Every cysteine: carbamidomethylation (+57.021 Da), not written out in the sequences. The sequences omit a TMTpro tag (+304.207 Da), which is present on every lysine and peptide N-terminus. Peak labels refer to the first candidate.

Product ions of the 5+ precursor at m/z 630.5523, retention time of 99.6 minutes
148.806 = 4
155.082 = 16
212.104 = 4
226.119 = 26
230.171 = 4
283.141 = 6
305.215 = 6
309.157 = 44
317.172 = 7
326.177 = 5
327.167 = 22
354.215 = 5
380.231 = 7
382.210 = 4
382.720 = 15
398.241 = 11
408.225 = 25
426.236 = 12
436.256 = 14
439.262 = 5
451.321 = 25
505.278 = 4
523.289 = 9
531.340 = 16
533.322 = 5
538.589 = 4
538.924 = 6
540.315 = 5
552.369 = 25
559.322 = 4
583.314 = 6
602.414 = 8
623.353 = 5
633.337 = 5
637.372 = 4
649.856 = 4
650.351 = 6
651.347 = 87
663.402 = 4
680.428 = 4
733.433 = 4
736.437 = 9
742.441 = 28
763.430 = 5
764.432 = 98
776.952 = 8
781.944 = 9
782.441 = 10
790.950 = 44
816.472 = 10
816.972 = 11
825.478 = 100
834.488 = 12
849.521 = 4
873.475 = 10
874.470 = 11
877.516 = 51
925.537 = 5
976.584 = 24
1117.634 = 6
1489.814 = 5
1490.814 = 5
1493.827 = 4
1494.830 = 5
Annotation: 451.321 -> y1 +K, 552.369 -> y2 +T, 680.428 -> y3 +Q, 1117.634 -> y7, 559.322 -> y7^2+, 637.372 -> y8^2+ +R, 742.441 -> y10^2+ +PL, 874.470 -> y12^2+ +PS[+79.9663], 583.314 -> y12^3+, 436.256 -> b1 +M, 523.289 -> b2 +S, 651.347 -> b3 +Q, 764.432 -> b4 +L, 877.516 -> b5 +L, 976.584 -> b6 +V, 663.402 -> y3-NH3, 733.433 -> y10-H2O^2+, 776.952 -> y11-H3PO4^2+, 825.478 -> y12-H3PO4^2+, 925.537 -> y14-H3PO4^2+, 505.278 -> b2-H2O, 633.337 -> b3-H2O, 623.353 -> a3, 736.437 -> a4, 849.521 -> a5, 155.082 -> internal-PG, 226.119 -> internal-PQ, 283.141 -> internal-GPQ, 309.157 -> internal-PQT-H2O, 327.167 -> internal-PQT, 426.236 -> internal-PGATV, 305.215 -> whole tag
Shortlist:
1. MSQLLVPGATVPS[+79.9663]PLRPWGPQTK, probability 99%
PTMs: phosphorylation on S13; Precursor error: +2.7 ppm; Matched intensity: 71%; Bonds covered: 13 of 22

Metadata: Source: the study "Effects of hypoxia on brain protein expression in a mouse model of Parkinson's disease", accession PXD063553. The biological material was derived from Mus musculus. The sample: strain: C57BL/6J; material: substantia nigra; extract: phosphopeptide enrichment (Fe-NTA); method: TMTpro multiplex, Orbitrap LC-MS/MS; mixed conditions: alpha-synuclein monomer or preformed fibril injection, normoxia (21% oxygen) or hypoxia (11% oxygen). For digestion, trypsin was used. Note that fragmentation was by HCD.